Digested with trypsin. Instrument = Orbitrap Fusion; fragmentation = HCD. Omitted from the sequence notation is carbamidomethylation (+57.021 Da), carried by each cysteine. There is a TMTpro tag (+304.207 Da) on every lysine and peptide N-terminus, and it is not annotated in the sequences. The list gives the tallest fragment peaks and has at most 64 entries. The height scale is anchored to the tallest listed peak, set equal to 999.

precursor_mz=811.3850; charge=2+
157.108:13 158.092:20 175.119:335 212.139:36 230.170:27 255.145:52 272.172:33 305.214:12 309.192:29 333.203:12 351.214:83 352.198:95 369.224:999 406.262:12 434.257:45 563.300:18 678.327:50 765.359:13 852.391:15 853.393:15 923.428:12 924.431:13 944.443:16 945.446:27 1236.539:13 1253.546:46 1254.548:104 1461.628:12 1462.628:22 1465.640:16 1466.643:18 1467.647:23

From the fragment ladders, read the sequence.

Taking the precursor at m/z 811.3850 with its charge of 2+, we get a neutral mass of 1620.755 Da.

y ions read from the C-terminal end; the starting point is water plus a proton (19.018):
y1 175.119: +156.101 = R
y2 272.172: +97.053 = P
y3 369.224: +97.052 = P
y? 944.443: +575.219 = an unread stretch
Last y ion to MH+: 677.32 = an unread stretch

b ions: N-terminus first, starting mass one proton (1.007):
b1 434.257: +433.250 = E with the terminal +304.21
b2 563.300: +129.043 = E
b3 678.327: +115.027 = D
b4 765.359: +87.032 = S
b5 852.391: +87.032 = S
b6 923.428: +71.037 = A
b? 1253.546: +330.118 = an unread stretch
Final b -> MH+ less water: 350.21 = an unread stretch

What the steps support is EEDSSA<gap 330.118>PPR; they leave the rest open.

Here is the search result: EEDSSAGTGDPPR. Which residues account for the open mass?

The gap of 330.118 is GTGD, calculated 330.118.
Peptide mass: 1620.755 Da (calculated).

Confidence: 0.99
Fragment annotation:
m/z 157.108: y1-H2O
m/z 158.092: y1-NH3
m/z 175.119: y1
m/z 255.145: y2-NH3
m/z 272.172: y2
m/z 305.214: tag ion
m/z 351.214: y3-H2O
m/z 352.198: y3-NH3
m/z 369.224: y3
m/z 406.262: a1
m/z 434.257: b1
m/z 563.300: b2
m/z 678.327: b3
m/z 765.359: b4
m/z 852.391: b5
m/z 853.393: b5 isotope
m/z 923.428: b6
m/z 924.431: b6 isotope
m/z 944.443: y10
m/z 1253.546: b10